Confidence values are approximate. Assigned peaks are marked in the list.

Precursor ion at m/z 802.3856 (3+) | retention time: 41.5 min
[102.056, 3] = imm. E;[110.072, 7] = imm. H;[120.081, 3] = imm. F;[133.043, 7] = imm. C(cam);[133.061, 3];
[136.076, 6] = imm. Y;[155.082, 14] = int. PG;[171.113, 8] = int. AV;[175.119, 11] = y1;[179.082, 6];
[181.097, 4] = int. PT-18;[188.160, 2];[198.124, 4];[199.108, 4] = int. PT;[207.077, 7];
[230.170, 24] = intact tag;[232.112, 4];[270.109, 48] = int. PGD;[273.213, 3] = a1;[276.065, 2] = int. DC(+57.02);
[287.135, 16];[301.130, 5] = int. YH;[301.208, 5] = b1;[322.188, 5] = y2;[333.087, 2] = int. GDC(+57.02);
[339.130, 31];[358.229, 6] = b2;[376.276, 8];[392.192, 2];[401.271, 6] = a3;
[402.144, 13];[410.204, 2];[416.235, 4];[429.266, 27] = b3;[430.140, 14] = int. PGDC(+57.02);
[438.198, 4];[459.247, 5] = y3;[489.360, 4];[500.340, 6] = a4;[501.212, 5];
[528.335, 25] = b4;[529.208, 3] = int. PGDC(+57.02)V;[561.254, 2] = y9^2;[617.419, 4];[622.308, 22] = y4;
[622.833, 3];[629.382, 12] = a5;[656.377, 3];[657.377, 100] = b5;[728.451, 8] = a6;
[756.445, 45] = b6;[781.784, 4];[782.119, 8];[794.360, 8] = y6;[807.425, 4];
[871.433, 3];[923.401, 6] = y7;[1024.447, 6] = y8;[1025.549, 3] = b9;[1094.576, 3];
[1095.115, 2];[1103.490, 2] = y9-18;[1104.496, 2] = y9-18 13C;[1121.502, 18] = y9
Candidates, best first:
1) (+229.16)-AGAVEVPGDC(+57.02)VPTEGDYHFR, secure
Formula: C102[13C]4H158N27[15N]O34S
Calculated mass: 2404.1320 Da
Mass error: +1.2 ppm
Share of listed intensity explained: 77%
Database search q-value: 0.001
Measured neutral mass: 2404.135 Da
Residues the ladder does not order: P7-D9, C10-V11, G15-D16

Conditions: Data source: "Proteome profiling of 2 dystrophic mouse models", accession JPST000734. Material from Mus musculus was analysed. Recorded for this sample: strain: C57BL/6 background; material: tibialis anterior muscle; health: mixed: healthy and Duchenne muscular dystrophy models; time: 80 weeks of age; multiplexed genotypes: wild type, mdx, mdx52 (3 mice each); fraction: IEF fraction 33. Protease used: trypsin. Instrument: Q Exactive (fragmentation by HCD).